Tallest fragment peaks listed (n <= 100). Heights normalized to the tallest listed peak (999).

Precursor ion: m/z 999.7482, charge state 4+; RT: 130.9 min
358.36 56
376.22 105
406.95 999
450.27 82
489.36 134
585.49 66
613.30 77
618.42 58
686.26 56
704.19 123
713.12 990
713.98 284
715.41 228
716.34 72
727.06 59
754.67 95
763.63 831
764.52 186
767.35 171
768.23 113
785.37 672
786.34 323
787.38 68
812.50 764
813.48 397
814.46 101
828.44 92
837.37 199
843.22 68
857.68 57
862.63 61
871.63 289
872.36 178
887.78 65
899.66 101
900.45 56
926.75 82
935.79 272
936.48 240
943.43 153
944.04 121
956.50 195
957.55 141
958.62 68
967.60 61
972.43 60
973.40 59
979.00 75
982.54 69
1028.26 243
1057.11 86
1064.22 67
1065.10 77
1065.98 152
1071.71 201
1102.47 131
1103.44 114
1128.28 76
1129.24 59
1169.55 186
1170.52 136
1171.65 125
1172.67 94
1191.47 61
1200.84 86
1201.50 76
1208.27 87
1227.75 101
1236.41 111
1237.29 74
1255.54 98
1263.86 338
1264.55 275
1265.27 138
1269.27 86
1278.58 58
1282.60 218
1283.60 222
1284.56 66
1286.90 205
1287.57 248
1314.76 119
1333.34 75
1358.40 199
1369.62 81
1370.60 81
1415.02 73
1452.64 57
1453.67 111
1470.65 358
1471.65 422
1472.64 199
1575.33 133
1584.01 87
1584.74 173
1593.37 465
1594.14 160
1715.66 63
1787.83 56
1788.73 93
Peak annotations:
mz,ion
376.22,y1
489.36,y2
618.42,y3
715.41,y4
812.50,y5
406.95,y5²⁺
450.27,y6²⁺
956.50,y7
713.12,y12²⁺
763.63,y13²⁺
871.63,y15²⁺
1263.86,y22²⁺
686.26,b7
785.37,b8
1169.55,b12
1282.60,b13
1369.62,b14
1470.65,b15
943.43,b19²⁺
1064.22,b21²⁺
1128.28,b22²⁺
1286.90,b25²⁺
767.35,b8-H2O
1264.55,b13-H2O
1452.64,b15-H2O
716.34,y4 iso1
786.34,b8 iso1
813.48,y5 iso1
957.55,y7 iso1
1170.52,b12 iso1
1370.60,b14 iso1
Call: TDTPPSSVPTSVISTPSTEEIQSETPGDAQGSPPELK(tmt)
Estimated confidence: firm
Close rivals: none
PTMs: a TMT 6/10/11-plex tag on K37; Elemental formula: C167[13C]4H276N41[15N]O67; Theoretical neutral mass: 3994.9586 Da; Intensity explained: 51%; Bonds covered: 18 of 36; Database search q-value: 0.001; Protein: Chromatin assembly factor 1 subunit B (CHAF1B, Q13112); Species: Homo sapiens; Order not shown by the fragments: T1-S7, P9-V12, P16-E19, E20-I21, S23-E24, P26-Q30

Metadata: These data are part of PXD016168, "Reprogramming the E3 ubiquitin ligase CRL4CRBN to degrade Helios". The specimen is from Homo sapiens. Conditions of this sample: run type: fraction series; strain: Jurkat; material: cells; health: T-cell acute lymphoblastic leukemia cell line; time: 4 hours; tmt channels: vehicle (DMSO) x3, ALV1 1 µM, ALV2 1 µM; fraction: 6. Peptides were generated by digestion with trypsin. Acquisition: CID on Orbitrap Fusion Lumos. The fragment scans are low resolution (about ±0.5 m/z).